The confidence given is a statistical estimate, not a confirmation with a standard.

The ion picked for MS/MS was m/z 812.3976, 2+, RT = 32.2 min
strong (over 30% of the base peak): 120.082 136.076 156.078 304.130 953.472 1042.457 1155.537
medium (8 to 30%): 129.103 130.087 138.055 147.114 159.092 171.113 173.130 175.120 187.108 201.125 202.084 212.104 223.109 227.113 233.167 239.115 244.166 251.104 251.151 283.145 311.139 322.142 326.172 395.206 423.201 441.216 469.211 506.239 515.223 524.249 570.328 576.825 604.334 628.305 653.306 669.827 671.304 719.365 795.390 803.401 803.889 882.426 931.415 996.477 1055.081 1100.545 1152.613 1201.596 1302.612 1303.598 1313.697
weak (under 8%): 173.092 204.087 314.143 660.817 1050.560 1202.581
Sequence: GDIHTFPLDLSNSAH (99%)
Modifications: none
Theoretical neutral mass: 1622.7689 Da
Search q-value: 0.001
Species: Equus caballus
Precursor neutral mass: 1622.781 Da
Cleavage: one end was not made by the enzyme
Residues whose order the peaks leave open: G1-I3, P7-D9, S11-N12
Peak labels:
* 156.078 = y1
* 227.113 = y2
* 314.143 = y3
* 515.223 = y5
* 628.305 = y6
* 953.472 = y9
* 1100.545 = y10
* 1201.596 = y11
* 669.827 = y12^2
* 423.201 = b4
* 524.249 = b5
* 671.304 = b6
* 996.477 = b9
* 660.817 = y12-18^2
* 506.239 = b5-18
* 653.306 = b6-18
* 395.206 = a4
* 803.401 = p-18^2
* 803.889 = p-17^2
* 326.172 = int PLD
* 120.082 = immonium F

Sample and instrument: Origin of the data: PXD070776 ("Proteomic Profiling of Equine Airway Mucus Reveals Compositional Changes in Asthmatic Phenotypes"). organism=Equus caballus. Sample details: material: airway mucus from bronchoalveolar lavage fluid; extract: Alcian Blue precipitated mucus pellet, FASP tryptic digest. Digested with trypsin. Fragmentation was carried out by HCD, with Q Exactive HF as the instrument.